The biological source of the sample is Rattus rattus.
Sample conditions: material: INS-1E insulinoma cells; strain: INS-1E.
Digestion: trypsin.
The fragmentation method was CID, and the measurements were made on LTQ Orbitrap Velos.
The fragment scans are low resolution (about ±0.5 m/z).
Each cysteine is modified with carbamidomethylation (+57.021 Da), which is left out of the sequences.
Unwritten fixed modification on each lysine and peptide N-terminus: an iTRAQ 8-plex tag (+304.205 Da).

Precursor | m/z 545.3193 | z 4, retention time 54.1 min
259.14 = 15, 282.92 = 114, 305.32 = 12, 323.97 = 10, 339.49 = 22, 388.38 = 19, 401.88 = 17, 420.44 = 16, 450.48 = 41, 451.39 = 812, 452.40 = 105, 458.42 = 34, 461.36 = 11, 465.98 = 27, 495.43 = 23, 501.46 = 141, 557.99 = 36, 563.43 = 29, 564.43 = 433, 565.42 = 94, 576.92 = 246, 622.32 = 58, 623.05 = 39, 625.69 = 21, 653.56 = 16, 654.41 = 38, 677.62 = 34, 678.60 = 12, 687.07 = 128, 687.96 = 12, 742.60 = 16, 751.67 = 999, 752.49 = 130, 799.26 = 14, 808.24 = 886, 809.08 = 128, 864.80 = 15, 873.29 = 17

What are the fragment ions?
282.92 y2++
339.49 y3++
451.39 y1+
452.40 y1+ isotope
465.98 b5++
557.99 b7++
564.43 y2+
565.42 y2+ isotope
622.32 b8++
677.62 y3+
678.60 y3+ isotope
687.07 b9++
751.67 b10++
808.24 b11++

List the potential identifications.
DIIRQPSEEEIIK
Conf.: very strong

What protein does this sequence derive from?
Astrocytic phosphoprotein PEA-15 (Pea15, Q5U318, Rattus norvegicus), residues 110 to 122.

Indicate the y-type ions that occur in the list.
y1, y2 and y3.

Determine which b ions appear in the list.
b5, b7, b8, b9, b10 and b11.

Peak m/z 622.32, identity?
Assignment for m/z 622.32: b8++, i.e. the first 8 residues (DIIRQPSE), charge 2+.